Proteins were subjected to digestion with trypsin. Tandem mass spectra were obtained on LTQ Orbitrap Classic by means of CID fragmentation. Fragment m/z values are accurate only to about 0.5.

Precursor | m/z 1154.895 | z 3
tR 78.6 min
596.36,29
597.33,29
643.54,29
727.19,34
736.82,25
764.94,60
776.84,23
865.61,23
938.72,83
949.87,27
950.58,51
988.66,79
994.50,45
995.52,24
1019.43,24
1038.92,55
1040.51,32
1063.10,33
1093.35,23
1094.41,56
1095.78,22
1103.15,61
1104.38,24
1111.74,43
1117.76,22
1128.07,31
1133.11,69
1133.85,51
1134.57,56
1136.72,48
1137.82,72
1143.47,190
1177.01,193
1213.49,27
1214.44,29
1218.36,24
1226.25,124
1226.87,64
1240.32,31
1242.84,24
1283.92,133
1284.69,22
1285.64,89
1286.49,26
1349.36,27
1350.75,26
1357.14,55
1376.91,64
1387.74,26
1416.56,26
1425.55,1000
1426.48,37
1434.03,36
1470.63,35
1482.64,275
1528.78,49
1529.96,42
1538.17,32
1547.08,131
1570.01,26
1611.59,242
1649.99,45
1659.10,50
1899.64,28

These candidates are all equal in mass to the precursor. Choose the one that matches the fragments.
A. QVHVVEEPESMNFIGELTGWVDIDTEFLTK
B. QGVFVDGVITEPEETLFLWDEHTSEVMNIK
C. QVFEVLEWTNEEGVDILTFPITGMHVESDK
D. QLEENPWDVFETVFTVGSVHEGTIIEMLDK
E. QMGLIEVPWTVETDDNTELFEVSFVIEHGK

Candidate D. The number of matched b and y ions is 2 for A, 2 for B, 2 for C, 20 for D and 2 for E.

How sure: 99%
Annotation:
- 1019.43: y9+
- 1285.64: y11+
- 1528.78: y14+
- 764.94: y14++
- 938.72: y17++
- 1103.15: y20++
- 1177.01: y21++
- 1226.25: y22++
- 1283.92: y23++
- 1376.91: y24++
- 1425.55: y25++
- 1482.64: y26++
- 1547.08: y27++
- 1611.59: y28++
- 1387.74: b11+
- 596.36: b5-H2O+
- 597.33: b5-NH3+
- 994.50: b8-H2O+
- 995.52: b8-H2O+ iso1
- 1286.49: y11+ iso1
- 1529.96: y14+ iso1